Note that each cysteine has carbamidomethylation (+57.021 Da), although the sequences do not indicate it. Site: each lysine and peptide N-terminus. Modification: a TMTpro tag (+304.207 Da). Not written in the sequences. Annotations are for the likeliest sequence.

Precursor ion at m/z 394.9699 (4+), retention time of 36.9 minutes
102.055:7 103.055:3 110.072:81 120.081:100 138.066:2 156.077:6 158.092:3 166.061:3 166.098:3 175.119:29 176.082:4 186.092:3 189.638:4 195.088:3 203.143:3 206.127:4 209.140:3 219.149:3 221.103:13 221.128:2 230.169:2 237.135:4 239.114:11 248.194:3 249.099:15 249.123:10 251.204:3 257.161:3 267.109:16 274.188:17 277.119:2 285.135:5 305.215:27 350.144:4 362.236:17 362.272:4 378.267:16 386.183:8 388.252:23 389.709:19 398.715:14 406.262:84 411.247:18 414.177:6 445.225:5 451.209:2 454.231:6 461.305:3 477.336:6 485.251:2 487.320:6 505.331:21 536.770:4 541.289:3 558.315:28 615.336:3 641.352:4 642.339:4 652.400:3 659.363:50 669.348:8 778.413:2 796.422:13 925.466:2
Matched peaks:
y1 +R	175.119
y2 +V	274.188
y3 +H	411.247
y3 2+	206.127
y4 +F	558.315
y5 +T	659.363
y6 +H	796.422
y6 2+	398.715
y7 +E	925.466
y8 2+ +F	536.770
b1 +T	406.262
b2 +V	505.331
b3 +F	652.400
y1-NH3	158.092
y2-NH3	257.161
y4-NH3	541.289
y5-H2O	641.352
y5-NH3	642.339
y6-H2O	778.413
y6-H2O 2+	389.709
y7-H2O 2+	454.231
b2-H2O	487.320
a1	378.267
a2	477.336
internal HV-CO	209.140
internal HT-H2O	221.103
internal TF-CO	221.128
internal HV	237.135
internal HT	239.114
internal EH-H2O	249.099
internal TF	249.123
internal EH	267.109
internal FE	277.119
internal FH	285.135
internal HTF	386.183
internal FEH	414.177
internal TFHV	485.251
immonium E	102.055
immonium H	110.072
immonium F	120.081
cleaved tag	305.215
Ranking: {"TVFEHTFHVR": "99%"}
Mods: only the fixed ones | Chemical formula: C67[13C]7H110N18[15N]2O18 | Mass error: +1.4 ppm | Share of listed intensity explained: 85% | Bond coverage: 9 of 9 | Taxon: Homo sapiens | Precursor neutral mass: 1575.850 Da | Termini: one end was not made by the enzyme

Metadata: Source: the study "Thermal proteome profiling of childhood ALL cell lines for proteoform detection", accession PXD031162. Sample origin: Homo sapiens. The enzyme used for digestion was trypsin. Precursors were fragmented using HCD; instrument: Q Exactive HF.